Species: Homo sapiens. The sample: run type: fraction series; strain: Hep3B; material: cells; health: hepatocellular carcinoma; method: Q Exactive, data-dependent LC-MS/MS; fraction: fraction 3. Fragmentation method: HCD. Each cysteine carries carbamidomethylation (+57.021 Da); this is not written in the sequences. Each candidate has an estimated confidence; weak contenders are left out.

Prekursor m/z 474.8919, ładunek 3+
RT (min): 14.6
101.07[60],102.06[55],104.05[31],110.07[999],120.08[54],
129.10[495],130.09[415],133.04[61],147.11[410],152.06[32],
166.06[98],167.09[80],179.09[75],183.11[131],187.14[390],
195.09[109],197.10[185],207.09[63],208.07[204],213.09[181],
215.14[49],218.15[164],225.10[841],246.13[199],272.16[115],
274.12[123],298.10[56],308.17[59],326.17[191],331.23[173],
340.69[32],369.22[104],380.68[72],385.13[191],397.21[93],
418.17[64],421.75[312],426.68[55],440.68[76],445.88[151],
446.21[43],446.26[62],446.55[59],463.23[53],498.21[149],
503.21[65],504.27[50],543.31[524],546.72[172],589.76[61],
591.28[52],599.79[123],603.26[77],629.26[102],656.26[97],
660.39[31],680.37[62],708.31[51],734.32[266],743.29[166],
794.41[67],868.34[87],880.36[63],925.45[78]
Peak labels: {"147.11": "y(1)+ +K", "218.15": "y(2)+ +A", "331.23": "y(3)+ +L", "446.26": "y(4)+ +D", "543.31": "y(5)+ +P", "272.16": "y(5)++", "680.37": "y(6)+ +H", "340.69": "y(6)++", "794.41": "y(7)+ +N", "925.45": "y(8)+ +M", "463.23": "y(8)++", "599.79": "y(10)++ +CL", "445.88": "y(11)+++ +H", "225.10": "b(2)+ +SH", "385.13": "b(3)+ +C", "498.21": "b(4)+ +L", "629.26": "b(5)+ +M", "743.29": "b(6)+ +N", "880.36": "b(7)+ +H", "440.68": "b(7)++", "546.72": "b(9)++ +PD", "603.26": "b(10)++ +L", "129.10": "y(1)-H2O+", "130.09": "y(1)-NH3+", "591.28": "y(10)-NH3++", "207.09": "b(2)-H2O+", "197.10": "a(2)+", "213.09": "int PD", "246.13": "int CL-CO", "274.12": "int CL", "298.10": "int HC", "326.17": "int PDL", "397.21": "int PDLA", "104.05": "Imm-M", "110.07": "Imm-H", "133.04": "Imm-C(cam)"}
Shortlist: {"SHCLMNHPDLAK": "almost certain"}
Modifications: only the fixed ones
Molecular formula: C59H95N19O18S2
Calculated monoisotopic mass: 1421.6544 Da
Error: -0.4 ppm
Matched intensity: 71%
Observed mass: 1421.654 Da
Order taken from the database: none